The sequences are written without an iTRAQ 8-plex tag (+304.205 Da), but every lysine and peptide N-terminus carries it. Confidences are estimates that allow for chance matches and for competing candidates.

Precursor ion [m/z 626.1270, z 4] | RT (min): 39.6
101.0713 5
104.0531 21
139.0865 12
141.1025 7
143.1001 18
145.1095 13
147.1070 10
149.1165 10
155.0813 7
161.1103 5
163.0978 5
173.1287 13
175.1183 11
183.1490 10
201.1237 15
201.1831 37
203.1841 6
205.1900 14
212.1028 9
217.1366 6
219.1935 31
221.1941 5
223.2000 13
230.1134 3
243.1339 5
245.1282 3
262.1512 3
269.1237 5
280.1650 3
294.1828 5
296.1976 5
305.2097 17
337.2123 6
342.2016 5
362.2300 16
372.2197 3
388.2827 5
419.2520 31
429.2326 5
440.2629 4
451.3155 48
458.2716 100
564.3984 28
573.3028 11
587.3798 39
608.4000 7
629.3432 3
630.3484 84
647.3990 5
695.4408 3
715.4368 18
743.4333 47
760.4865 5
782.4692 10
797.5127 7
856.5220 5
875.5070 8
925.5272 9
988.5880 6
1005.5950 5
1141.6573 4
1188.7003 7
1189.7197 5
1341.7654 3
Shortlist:
* GGPNIISLIDIVKDPVSR: about even
* GGPNIISLLDIVKDPVSR: about even
I/L variants: identical fragment masses.
Observed mass: 2500.479 Da
What each peak is (best match): y1 +R 175.1183 | y2 +S 262.1512 | y4 +PV 458.2716 | y5 +D 573.3028 | y6 +K 1005.5950 | b1 +G 362.2300 | b2 +G 419.2520 | b4 +PN 630.3484 | b5 +I 743.4333 | b6 +I 856.5220 | y2-17 245.1282 | y4-18 440.2629 | y6-17 988.5880 | b7-18 925.5272 | a5 715.4368 | internal-GPN 269.1237 | internal-LID 342.2016 | internal-SLID 429.2326 | internal-VKD 647.3990 | internal-DIVK 760.4865 | tag ion 305.2097

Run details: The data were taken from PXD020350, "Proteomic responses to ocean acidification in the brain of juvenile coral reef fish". The sample under study is from Acanthochromis polyacanthus. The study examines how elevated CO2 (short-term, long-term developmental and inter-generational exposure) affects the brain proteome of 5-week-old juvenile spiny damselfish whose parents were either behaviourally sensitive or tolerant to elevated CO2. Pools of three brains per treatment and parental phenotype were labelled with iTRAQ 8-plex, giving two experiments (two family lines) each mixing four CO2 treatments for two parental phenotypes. Conditions of this sample: material: whole brain; time: juvenile, 5 weeks old; extract: protein, tryptic peptides, SCX fractionated; mixed channels: control and elevated CO2 (short-term, long-term, inter-generational) for sensitive and tolerant parental phenotypes. Protease: trypsin. Data were collected on Q Exactive HF.